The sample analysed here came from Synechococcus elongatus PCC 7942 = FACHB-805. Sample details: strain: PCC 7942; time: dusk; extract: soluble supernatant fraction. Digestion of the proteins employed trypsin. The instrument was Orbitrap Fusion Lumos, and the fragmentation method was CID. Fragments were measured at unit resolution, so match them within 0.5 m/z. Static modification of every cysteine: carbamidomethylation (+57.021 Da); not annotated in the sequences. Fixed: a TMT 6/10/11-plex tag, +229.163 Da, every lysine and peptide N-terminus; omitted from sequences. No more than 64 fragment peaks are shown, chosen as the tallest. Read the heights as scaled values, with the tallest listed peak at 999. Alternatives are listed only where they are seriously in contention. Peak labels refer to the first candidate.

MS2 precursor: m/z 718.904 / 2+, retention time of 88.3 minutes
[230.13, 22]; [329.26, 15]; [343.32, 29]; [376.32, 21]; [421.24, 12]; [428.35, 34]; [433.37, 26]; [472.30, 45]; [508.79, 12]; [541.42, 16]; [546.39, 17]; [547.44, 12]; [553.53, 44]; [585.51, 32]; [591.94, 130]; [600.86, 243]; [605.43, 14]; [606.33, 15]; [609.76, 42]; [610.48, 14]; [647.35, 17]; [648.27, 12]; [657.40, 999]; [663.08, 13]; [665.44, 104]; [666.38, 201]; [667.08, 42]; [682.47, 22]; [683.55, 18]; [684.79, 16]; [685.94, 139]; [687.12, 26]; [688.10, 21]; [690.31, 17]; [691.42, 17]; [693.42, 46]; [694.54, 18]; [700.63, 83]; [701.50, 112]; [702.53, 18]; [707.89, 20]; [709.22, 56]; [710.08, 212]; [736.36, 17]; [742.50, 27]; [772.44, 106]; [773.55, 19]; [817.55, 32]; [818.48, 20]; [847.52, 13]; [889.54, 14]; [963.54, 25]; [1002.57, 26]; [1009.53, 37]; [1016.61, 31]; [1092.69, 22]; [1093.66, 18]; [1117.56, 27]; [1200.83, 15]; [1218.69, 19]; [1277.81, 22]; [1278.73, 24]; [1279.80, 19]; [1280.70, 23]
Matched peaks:
421.24  y(4)+
428.35  b(2)+
665.44  y(6)+
701.50  b(4)+
702.53  b(4)+ isotope
710.08  prec-H2O++
772.44  b(5)+
773.55  b(5)+ isotope
1009.53  y(9)+
1016.61  b(7)+
1117.56  b(8)+
1218.69  b(9)+
Top hit: VVLCAPFTTLS
Confidence: almost certain, 99%
Close rivals: none
Mods: only the fixed ones
Calculated monoisotopic mass: 1435.7948 Da
Cleavages seen: 6 of 10
Precursor neutral mass: 1435.793 Da
Stretches of unproven order: V1-V2, L3-C4, P6-F7, L10-S11